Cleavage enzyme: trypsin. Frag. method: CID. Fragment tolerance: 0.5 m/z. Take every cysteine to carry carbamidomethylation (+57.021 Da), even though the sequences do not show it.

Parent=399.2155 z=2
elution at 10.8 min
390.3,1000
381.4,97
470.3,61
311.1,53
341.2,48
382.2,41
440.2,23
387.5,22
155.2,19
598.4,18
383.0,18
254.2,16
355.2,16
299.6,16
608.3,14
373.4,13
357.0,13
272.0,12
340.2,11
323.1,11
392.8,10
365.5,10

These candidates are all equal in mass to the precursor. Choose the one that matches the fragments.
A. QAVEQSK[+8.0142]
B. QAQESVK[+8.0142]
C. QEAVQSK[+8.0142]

QAQESVK[+8.0142] (B).

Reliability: very high
Annotated peaks:
ion	m/z
prec-H2O++	390.3
y4	470.3
b3-NH3	311.1
y3	341.2
b4-NH3	440.2
y1	155.2
y2	254.2